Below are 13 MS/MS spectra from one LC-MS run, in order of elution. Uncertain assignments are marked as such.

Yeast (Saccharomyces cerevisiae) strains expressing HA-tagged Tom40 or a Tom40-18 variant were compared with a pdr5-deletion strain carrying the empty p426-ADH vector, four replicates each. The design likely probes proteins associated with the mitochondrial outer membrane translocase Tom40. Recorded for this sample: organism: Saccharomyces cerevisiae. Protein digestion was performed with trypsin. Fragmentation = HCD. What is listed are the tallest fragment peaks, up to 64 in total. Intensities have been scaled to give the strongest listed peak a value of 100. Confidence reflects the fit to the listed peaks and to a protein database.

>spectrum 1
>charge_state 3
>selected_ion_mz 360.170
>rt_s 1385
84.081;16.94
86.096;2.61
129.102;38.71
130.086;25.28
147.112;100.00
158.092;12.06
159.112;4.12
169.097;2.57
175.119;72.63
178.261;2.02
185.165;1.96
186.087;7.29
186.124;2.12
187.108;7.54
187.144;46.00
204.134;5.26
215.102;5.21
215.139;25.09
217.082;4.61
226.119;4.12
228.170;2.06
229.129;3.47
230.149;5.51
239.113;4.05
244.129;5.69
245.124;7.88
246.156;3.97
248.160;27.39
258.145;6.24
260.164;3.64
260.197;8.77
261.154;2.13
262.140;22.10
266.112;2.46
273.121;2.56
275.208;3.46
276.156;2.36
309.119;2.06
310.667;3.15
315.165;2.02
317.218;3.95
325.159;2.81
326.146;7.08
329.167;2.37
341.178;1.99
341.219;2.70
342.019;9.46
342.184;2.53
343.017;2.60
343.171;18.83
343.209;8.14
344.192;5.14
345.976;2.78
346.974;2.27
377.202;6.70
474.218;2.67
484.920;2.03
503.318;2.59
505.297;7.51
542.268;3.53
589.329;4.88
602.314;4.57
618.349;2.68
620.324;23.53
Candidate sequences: unassigned

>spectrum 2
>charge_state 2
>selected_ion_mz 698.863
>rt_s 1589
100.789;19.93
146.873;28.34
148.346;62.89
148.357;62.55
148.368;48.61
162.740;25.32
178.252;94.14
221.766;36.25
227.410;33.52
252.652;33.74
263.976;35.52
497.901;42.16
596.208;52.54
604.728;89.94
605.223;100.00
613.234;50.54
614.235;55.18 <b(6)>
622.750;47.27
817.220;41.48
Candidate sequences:
1. DGDPTQIELRPR | 30%

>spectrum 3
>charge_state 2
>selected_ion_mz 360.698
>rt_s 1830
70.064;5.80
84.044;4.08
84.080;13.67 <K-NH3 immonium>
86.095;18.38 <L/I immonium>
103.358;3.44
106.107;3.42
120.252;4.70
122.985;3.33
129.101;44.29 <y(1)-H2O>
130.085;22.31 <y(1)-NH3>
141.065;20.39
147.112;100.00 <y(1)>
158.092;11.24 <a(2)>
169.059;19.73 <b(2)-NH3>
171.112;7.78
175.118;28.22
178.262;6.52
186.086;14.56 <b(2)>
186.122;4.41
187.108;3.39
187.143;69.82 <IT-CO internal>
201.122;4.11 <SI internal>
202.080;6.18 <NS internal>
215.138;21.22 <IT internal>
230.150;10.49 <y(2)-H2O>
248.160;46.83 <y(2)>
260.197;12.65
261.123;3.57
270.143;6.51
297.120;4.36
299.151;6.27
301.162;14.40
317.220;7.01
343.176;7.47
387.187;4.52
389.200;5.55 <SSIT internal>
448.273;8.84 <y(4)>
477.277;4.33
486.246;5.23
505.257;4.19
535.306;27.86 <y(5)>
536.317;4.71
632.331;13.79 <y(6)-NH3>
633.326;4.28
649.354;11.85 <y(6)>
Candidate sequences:
1. ANSSITK | 85%

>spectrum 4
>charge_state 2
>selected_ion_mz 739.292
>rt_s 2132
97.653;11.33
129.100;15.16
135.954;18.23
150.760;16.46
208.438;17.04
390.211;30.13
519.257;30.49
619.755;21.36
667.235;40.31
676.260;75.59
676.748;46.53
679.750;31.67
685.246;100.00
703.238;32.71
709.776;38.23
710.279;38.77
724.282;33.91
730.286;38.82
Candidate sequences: none found

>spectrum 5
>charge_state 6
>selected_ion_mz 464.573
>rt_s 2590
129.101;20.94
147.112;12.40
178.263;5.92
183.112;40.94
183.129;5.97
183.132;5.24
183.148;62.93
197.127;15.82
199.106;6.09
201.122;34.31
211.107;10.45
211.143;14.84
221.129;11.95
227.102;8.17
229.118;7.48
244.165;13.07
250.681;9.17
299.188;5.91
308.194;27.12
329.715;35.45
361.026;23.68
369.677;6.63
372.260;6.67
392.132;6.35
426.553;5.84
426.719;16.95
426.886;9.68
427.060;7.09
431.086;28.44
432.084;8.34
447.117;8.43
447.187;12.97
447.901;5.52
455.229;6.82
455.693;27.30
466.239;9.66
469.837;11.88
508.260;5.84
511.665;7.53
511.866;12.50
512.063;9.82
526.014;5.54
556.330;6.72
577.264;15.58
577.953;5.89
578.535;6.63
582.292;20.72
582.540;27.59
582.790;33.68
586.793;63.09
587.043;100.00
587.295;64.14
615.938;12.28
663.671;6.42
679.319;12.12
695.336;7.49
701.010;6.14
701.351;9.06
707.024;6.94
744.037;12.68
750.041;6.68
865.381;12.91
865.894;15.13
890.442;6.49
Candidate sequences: no peptide assigned

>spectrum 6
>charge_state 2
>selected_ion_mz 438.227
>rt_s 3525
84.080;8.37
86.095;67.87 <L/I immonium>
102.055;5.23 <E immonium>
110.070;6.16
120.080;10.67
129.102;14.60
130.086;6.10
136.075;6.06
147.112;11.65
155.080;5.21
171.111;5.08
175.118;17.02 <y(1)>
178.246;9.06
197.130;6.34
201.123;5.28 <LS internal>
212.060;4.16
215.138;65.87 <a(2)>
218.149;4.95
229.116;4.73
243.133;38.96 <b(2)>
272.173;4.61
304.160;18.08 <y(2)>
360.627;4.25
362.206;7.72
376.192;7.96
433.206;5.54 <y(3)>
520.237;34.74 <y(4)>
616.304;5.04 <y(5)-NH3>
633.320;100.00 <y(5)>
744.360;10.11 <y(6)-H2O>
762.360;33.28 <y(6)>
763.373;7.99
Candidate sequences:
1. LELSEER | 95%

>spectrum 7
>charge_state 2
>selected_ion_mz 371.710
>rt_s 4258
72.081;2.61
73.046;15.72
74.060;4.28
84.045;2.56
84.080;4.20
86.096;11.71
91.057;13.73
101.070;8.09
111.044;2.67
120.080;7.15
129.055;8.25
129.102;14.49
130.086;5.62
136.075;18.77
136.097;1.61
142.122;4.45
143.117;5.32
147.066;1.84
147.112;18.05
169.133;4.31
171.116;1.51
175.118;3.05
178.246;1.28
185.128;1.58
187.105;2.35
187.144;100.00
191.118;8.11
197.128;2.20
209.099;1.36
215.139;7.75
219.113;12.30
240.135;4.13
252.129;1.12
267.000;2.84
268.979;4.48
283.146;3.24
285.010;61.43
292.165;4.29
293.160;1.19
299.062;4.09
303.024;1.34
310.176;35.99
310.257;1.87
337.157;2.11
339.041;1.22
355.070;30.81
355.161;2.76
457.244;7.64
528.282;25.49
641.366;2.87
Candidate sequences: unidentified

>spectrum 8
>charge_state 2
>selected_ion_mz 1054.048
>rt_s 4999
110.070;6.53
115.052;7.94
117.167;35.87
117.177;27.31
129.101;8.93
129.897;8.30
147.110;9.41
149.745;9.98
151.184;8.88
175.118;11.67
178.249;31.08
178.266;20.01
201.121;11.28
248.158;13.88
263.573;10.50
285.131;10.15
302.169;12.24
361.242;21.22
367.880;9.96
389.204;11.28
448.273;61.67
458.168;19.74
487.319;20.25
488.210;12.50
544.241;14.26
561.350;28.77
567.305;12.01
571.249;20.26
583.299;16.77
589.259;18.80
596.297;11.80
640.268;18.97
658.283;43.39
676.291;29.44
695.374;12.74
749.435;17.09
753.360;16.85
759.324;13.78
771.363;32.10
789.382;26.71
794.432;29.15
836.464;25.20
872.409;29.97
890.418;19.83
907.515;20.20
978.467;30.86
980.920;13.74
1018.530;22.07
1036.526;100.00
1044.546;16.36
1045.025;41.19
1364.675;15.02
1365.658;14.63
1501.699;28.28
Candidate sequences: not identified

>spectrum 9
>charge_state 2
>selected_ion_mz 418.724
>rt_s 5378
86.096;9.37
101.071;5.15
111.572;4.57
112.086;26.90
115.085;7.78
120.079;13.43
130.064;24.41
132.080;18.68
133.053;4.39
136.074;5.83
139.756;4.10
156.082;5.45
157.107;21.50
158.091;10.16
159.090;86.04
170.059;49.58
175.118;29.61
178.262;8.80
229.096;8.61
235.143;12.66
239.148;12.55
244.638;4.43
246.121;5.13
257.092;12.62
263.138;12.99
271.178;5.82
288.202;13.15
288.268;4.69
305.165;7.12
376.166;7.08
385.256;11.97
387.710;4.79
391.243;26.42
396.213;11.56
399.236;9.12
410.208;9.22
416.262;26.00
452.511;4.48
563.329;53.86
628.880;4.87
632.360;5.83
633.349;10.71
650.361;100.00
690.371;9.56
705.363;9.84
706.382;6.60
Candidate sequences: unassigned

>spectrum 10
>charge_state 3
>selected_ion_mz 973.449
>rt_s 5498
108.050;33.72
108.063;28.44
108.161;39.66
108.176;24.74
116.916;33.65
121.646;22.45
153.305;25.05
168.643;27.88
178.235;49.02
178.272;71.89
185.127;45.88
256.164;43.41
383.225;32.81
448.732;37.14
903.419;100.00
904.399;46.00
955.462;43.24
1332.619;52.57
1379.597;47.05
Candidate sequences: not identified

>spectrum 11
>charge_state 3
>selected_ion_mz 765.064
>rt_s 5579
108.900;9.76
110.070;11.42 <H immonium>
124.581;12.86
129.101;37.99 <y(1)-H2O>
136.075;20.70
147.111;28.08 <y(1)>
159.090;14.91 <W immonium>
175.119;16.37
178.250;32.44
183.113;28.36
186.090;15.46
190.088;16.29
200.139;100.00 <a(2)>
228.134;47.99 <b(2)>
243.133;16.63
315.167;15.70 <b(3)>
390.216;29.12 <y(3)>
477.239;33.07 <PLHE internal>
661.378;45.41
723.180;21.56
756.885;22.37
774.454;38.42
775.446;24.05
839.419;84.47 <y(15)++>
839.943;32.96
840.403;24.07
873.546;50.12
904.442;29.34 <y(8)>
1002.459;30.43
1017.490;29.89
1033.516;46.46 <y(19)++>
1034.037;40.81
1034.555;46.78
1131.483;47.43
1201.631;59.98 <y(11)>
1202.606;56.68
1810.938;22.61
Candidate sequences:
1. NLSTSIPLHEPSLTADNLGWK | 90%

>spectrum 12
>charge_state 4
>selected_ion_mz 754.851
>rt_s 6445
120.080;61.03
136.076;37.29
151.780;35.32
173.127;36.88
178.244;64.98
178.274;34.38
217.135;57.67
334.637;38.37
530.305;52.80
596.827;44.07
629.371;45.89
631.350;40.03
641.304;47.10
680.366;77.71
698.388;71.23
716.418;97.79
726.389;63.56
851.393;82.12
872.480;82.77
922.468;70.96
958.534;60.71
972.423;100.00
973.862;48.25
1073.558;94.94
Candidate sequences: unassigned

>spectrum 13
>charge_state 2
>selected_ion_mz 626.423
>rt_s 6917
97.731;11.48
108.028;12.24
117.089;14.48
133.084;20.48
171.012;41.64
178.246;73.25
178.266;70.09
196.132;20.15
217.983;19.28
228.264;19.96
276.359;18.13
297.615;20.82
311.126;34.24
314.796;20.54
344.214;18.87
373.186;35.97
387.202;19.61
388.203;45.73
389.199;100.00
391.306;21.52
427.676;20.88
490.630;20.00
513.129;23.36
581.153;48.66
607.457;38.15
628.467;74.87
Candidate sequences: unknown